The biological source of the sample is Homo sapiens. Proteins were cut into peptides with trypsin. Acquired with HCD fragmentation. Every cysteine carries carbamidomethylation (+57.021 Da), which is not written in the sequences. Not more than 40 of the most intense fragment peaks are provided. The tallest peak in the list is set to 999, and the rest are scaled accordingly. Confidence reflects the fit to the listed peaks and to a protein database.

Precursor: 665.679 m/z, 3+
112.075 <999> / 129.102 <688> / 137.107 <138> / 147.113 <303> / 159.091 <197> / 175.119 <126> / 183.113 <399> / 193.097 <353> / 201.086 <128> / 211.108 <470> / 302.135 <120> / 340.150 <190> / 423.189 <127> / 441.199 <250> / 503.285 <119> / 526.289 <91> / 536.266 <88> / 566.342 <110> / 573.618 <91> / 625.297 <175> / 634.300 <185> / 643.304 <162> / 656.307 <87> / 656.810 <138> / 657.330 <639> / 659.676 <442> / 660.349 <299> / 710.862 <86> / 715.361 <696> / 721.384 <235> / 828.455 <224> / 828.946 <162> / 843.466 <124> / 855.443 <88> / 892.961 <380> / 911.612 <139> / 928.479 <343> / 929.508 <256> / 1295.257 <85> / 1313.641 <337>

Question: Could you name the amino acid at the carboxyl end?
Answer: K (lysine).

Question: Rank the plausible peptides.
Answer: (+42.01)-PAETLKPMGNAKPDENLK
ID confidence: high

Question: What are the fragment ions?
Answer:
- 147.113: y1
- 503.285: y4
- 715.361: y6
- 843.466: y7
- 1313.641: y12
- 657.330: y12++
- 721.384: y13++
- 828.455: y15++
- 892.961: y16++
- 928.479: y17++
- 211.108: b2
- 340.150: b3
- 441.199: b4
- 129.102: y1-H2O
- 193.097: b2-H2O
- 423.189: b4-H2O
- 536.266: b5-H2O
- 112.075: a1
- 183.113: a2
- 659.676: precursor-H2O+++
- 201.086: int(AE)
- 302.135: int(AET)

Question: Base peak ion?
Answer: Ion a1 is the peak at m/z 112.075: the first residue (P), charge 1+, minus CO.

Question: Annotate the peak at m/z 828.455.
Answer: The peak at m/z 828.455 comes from y15++, that is, the last 15 residues (TLKPMGNAKPDENLK), charge 2+.

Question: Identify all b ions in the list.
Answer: b2, b3 and b4.